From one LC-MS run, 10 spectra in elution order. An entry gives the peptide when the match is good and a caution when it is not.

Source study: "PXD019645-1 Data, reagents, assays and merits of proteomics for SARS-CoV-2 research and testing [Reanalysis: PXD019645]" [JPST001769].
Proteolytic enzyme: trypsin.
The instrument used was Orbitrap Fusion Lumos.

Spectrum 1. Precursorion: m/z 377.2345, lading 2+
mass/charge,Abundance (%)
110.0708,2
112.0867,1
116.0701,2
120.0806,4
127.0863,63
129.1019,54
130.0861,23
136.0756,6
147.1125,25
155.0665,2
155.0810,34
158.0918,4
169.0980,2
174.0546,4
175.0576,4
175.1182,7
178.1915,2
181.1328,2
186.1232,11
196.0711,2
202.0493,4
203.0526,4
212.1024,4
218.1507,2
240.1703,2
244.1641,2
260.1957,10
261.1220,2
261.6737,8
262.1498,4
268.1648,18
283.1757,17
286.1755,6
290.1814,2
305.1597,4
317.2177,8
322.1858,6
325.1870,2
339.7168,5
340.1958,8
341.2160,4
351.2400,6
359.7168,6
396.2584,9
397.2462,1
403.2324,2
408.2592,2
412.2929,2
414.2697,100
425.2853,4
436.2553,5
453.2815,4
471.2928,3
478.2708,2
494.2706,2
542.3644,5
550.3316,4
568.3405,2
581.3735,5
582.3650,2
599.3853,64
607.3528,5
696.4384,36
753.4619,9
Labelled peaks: 147.1125 y1 | 317.2177 y3 | 414.2697 y4 | 471.2928 y5 | 568.3405 y6 | 696.4384 y7 | 186.1232 b2 | 283.1757 b3 | 340.1958 b4 | 550.3316 b6 | 607.3528 b7 | 129.1019 y1-18 | 130.0861 y1-17 | 396.2584 y4-18 | 397.2462 y4-17 | 169.0980 b2-17 | 322.1858 b4-18 | 753.4619 p | 268.1648 internal-GPL | 325.1870 internal-GPLG
What it could be:
#1 GKPGPLGK (99%)
Molecular formula: C34H60N10O9
Bonds covered: 7 of 7
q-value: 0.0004

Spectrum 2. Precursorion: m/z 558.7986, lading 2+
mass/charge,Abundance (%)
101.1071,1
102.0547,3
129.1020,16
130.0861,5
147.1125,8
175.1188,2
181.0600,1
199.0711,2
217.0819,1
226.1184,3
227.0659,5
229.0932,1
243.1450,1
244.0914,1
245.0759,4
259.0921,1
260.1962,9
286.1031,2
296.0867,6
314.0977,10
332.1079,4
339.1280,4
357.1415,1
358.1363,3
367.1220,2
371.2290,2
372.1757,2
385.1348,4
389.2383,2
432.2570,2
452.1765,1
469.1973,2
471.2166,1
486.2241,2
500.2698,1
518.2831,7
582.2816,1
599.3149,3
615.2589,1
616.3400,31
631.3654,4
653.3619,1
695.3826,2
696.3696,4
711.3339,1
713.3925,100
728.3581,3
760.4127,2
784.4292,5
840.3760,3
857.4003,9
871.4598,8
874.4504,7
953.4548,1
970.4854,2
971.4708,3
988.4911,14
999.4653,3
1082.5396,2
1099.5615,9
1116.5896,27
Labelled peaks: 147.1125 y1 | 260.1962 y2 | 389.2383 y3 | 518.2831 y4 | 631.3654 y5 | 760.4127 y6 | 874.4504 y7 | 988.4911 y8 | 243.1450 b2 | 486.2241 b4 | 599.3149 b5 | 728.3581 b6 | 857.4003 b7 | 970.4854 b8 | 129.1020 y1-18 | 130.0861 y1-17 | 371.2290 y3-18 | 500.2698 y4-18 | 971.4708 y8-17 | 226.1184 b2-17 | 469.1973 b4-17 | 582.2816 b5-17 | 711.3339 b6-17 | 840.3760 b7-17 | 953.4548 b8-17 | 101.1071 a1 | 1116.5896 p | 358.1363 internal-NNE | 372.1757 internal-EIE | 471.2166 internal-NNEI | 102.0547 imm E
What it could be:
#1 KNNEIEELK (99%)
Molecular formula: C47H81N13O18
Bonds covered: 8 of 8
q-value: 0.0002

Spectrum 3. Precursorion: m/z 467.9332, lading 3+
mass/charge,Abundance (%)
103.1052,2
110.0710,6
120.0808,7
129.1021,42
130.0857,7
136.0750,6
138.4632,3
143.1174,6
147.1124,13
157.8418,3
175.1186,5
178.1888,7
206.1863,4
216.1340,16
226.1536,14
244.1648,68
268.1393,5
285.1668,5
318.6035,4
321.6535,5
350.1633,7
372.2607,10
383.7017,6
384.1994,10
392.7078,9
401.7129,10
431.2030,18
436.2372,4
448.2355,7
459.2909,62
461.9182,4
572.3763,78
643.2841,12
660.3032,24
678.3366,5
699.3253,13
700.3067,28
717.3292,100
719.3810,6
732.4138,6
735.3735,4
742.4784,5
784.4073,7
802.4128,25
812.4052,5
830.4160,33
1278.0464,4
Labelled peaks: 147.1124 y1 | 244.1648 y2 | 372.2607 y3 | 459.2909 y4 | 572.3763 y5 | 742.4784 y7 | 285.1668 b2 | 448.2355 b3 | 660.3032 b5 | 717.3292 b6 | 830.4160 b7 | 129.1021 y1-18 | 130.0857 y1-17 | 226.1536 y2-18 | 268.1393 b2-17 | 431.2030 b3-17 | 643.2841 b5-17 | 321.6535 b5-18(2+) | 699.3253 b6-18 | 700.3067 b6-17 | 350.1633 b6-18(2+) | 812.4052 b7-18 | 802.4128 a7 | 216.1340 internal-SK | 136.0750 imm Y
What it could be:
#1 QRYPDGIISKPK (99%)
Molecular formula: C63H104N18O18
Bonds covered: 9 of 11
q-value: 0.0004

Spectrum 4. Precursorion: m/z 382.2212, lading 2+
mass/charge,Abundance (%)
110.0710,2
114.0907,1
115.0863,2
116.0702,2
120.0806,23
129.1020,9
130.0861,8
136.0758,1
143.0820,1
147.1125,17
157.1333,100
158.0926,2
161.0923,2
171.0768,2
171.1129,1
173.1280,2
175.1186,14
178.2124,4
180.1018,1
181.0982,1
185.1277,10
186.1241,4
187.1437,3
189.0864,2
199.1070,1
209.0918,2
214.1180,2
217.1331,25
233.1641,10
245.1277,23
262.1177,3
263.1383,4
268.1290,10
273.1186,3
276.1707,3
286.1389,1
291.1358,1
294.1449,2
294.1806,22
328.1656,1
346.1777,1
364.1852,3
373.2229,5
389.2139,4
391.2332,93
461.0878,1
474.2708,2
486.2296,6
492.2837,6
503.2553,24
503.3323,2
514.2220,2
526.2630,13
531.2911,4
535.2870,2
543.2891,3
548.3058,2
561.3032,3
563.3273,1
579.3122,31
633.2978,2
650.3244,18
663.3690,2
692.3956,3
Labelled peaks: 147.1125 y1 | 294.1806 y2 | 391.2332 y3 | 492.2837 y4 | 579.3122 y5 | 185.1277 b2 | 129.1020 y1-18 | 130.0861 y1-17 | 276.1707 y2-18 | 373.2229 y3-18 | 474.2708 y4-18 | 561.3032 y5-18 | 157.1333 a2 | 161.0923 internal-ST-28 | 171.0768 internal-ST-18 | 171.1129 internal-TP-28 | 181.0982 internal-TP-18 | 189.0864 internal-ST | 199.1070 internal-TP | 217.1331 internal-PF-28 | 245.1277 internal-PF | 268.1290 internal-STP-18 | 286.1389 internal-STP | 328.1656 internal-TPF-18 | 346.1777 internal-TPF | 120.0806 imm F
What it could be:
#1 LASTPFK (85%)
Molecular formula: C36H58N8O10
Bonds covered: 5 of 6
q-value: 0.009

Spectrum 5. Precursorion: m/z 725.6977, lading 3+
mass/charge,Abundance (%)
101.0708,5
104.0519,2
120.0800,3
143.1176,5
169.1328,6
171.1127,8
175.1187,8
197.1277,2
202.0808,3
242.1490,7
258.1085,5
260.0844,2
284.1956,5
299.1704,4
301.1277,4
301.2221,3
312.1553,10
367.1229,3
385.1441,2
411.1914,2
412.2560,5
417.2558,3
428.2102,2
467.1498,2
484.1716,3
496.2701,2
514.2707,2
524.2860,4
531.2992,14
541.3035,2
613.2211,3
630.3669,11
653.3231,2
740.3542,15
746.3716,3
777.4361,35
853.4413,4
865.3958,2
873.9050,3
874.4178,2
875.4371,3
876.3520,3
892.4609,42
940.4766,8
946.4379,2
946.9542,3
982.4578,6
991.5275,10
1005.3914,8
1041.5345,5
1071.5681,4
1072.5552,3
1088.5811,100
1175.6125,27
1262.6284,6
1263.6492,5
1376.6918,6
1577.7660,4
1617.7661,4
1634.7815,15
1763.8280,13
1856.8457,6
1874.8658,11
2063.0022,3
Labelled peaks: 175.1187 y1 | 417.2558 y3 | 531.2992 y4 | 630.3669 y5 | 777.4361 y6 | 892.4609 y7 | 991.5275 y8 | 496.2701 y8(2+) | 1088.5811 y9 | 1175.6125 y10 | 1376.6918 y12 | 1577.7660 y14 | 1634.7815 y15 | 1763.8280 y16 | 946.4379 y17(2+) | 171.1127 b2 | 284.1956 b3 | 412.2560 b4 | 541.3035 b5 | 514.2707 y4-17 | 875.4371 y7-17 | 1071.5681 y9-17 | 1617.7661 y15-17 | 873.9050 y16-17(2+) | 1874.8658 y17-17 | 982.4578 b10-18 | 143.1176 a2 | 169.1328 internal-PV-28 | 197.1277 internal-PV | 202.0808 internal-SN | 242.1490 internal-LQ | 258.1085 internal-QE | 299.1704 internal-GLQ | 312.1553 internal-PVD | 428.2102 internal-GLQE | 101.0708 imm Q | 120.0800 imm F
What it could be:
#1 LGLQEGSNNSSPVDFVNNKR (99%)
Molecular formula: C91H147N29O33
Bonds covered: 15 of 19
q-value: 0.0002

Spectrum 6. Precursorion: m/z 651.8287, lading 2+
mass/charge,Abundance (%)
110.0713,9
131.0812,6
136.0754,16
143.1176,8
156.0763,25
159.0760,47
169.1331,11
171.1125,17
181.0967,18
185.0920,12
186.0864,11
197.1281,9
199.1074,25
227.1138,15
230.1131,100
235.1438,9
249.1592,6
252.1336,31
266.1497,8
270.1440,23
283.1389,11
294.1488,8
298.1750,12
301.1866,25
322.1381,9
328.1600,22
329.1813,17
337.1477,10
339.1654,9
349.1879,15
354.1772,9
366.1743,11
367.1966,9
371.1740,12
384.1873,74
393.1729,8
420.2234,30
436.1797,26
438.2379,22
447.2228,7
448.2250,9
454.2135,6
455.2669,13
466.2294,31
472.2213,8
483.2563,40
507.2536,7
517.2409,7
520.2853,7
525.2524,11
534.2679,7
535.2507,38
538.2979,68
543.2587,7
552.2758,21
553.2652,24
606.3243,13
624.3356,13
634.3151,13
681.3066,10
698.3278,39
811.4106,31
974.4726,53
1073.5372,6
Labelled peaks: none made
What it could be: no peptide assigned

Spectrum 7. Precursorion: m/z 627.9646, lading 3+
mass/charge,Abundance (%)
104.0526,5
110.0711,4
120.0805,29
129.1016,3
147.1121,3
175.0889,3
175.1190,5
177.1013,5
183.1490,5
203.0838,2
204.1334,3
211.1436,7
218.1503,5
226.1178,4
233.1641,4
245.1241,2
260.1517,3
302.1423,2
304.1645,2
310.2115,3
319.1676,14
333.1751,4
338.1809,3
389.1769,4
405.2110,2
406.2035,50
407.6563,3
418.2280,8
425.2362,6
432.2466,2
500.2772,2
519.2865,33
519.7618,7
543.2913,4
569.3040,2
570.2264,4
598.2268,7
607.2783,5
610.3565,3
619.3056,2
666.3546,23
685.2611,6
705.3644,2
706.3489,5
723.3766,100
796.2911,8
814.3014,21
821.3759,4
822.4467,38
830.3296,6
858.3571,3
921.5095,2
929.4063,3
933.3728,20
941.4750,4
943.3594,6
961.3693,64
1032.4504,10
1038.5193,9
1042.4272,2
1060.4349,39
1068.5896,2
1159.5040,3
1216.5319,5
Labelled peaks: 175.1190 y1 | 319.1676 y3 | 406.2035 y4 | 519.2865 y5 | 260.1517 y5(2+) | 666.3546 y6 | 723.3766 y7 | 822.4467 y8 | 921.5095 y9 | 1068.5896 y10 | 203.0838 b2 | 598.2268 b5 | 685.2611 b6 | 814.3014 b7 | 407.6563 b7(2+) | 961.3693 b8 | 1060.4349 b9 | 1159.5040 b10 | 1216.5319 b11 | 245.1241 y2-17 | 302.1423 y3-17 | 389.1769 y4-17 | 705.3644 y7-18 | 706.3489 y7-17 | 796.2911 b7-18 | 943.3594 b8-18 | 1042.4272 b9-18 | 175.0889 a2 | 933.3728 a8 | 304.1645 internal-VGF | 405.2110 internal-GFIS | 104.0526 imm M | 110.0711 imm H | 120.0805 imm F
What it could be:
#1 MAEEHSEFVVGFISGSR (99%)
Molecular formula: C82H124N22O27S
Bonds covered: 12 of 16
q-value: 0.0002

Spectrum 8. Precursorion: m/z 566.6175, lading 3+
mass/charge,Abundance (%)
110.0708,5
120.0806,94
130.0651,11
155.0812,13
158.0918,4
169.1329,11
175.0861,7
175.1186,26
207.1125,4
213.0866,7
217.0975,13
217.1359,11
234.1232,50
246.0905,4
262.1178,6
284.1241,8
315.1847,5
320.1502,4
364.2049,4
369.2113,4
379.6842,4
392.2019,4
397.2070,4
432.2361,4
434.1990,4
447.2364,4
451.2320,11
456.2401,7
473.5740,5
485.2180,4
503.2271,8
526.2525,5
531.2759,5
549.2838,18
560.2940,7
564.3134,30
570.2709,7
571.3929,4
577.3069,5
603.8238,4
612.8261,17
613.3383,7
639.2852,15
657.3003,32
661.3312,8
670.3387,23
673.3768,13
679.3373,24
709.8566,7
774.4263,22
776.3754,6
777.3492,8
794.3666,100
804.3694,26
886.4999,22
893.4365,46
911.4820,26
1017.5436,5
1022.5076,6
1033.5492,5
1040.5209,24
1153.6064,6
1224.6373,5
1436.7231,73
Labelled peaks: none made
What it could be: no reliable match

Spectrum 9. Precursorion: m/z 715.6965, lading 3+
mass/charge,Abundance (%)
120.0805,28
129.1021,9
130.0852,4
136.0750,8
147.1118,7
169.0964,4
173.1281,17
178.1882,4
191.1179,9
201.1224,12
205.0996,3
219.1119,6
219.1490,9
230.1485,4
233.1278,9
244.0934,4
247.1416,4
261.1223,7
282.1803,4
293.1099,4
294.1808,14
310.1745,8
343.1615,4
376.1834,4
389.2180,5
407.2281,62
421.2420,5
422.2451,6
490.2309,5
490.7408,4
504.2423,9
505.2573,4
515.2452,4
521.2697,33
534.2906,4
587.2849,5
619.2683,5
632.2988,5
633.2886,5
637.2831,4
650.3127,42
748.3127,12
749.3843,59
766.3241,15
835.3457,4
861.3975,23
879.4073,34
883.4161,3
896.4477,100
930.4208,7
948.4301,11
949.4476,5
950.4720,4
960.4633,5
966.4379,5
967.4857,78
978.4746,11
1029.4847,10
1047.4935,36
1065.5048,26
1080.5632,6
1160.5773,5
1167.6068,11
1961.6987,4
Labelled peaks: none made
What it could be: no confident match

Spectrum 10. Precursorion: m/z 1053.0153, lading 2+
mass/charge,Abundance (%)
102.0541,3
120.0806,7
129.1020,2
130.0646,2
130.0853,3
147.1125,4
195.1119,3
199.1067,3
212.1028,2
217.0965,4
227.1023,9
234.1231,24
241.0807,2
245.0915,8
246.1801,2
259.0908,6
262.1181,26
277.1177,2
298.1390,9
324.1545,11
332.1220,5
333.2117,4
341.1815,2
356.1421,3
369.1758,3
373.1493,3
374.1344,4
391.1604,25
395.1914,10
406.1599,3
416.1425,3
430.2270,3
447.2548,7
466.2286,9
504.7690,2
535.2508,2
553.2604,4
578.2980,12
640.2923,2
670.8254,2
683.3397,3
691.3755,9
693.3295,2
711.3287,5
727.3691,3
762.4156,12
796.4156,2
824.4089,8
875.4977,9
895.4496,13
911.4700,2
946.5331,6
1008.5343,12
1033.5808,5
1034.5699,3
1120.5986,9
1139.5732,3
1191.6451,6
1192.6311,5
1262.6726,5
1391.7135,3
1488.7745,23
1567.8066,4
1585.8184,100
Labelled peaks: 147.1125 y1 | 246.1801 y2 | 333.2117 y3 | 447.2548 y4 | 578.2980 y5 | 691.3755 y6 | 762.4156 y7 | 875.4977 y8 | 946.5331 y9 | 1120.5986 y11 | 1191.6451 y12 | 1262.6726 y13 | 1391.7135 y14 | 1488.7745 y15 | 1585.8184 y16 | 262.1181 b2 | 391.1604 b3 | 129.1020 y1-18 | 130.0853 y1-17 | 430.2270 y4-17 | 1567.8066 y16-18 | 245.0915 b2-17 | 373.1493 b3-18 | 374.1344 b3-17 | 234.1231 a2 | 195.1119 internal-PP | 199.1067 internal-EP-28 | 227.1023 internal-EP | 241.0807 internal-EE-18 | 259.0908 internal-EE | 277.1177 internal-FE | 298.1390 internal-PEA | 324.1545 internal-EPP | 356.1421 internal-EEP | 369.1758 internal-PEAA | 395.1914 internal-PPEA | 406.1599 internal-FEE | 466.2286 internal-PPEAA | 553.2604 internal-PPEAAS | 102.0541 imm E | 120.0806 imm F
What it could be:
#1 NFEEPPEAASSALALMNSVK (99%)
Molecular formula: C91H145N23O32S
Bonds covered: 17 of 19
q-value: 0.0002